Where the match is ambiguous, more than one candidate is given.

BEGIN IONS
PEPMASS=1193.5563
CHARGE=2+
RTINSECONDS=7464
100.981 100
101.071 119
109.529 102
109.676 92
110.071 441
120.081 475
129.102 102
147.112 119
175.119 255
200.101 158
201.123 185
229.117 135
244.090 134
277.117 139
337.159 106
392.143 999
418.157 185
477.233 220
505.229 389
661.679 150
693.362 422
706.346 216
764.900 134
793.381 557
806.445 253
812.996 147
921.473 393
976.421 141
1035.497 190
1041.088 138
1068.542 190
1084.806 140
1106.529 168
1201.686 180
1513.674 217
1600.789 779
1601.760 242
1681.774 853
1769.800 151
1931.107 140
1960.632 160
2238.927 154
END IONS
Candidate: FEDILSPAEYDALESPSEAFR 99%
PTMs: none
Calculated mass: 2385.1012 Da
Explained intensity: 47%
Bonds covered: 10 of 20
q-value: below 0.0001
Protein match: DNA-directed RNA polymerase I subunit RPA49 (Polr1e, Q8K202)
Position in protein: 279-299
Stretches of unproven order: F1-E2, L5-S6, P7-A8, E9-D11, L13-E14, P16-F20
Matched peaks: 120.081 -> immonium F, 175.119 -> y1, 201.123 -> int LS, 229.117 -> int DI, 277.117 -> b2, 392.143 -> b3, 477.233 -> a4, 505.229 -> b4, 706.346 -> y6, 793.381 -> y7, 1035.497 -> y9, 1106.529 -> y10, 1513.674 -> y13, 1681.774 -> y15

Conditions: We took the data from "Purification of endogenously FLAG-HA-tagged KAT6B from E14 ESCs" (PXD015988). The sample was taken from Mus musculus. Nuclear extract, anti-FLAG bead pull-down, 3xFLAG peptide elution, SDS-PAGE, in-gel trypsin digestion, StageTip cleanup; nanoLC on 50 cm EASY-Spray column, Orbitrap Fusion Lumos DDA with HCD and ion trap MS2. The protease here was trypsin. The instrument was Orbitrap Fusion Lumos, and the fragmentation method was HCD.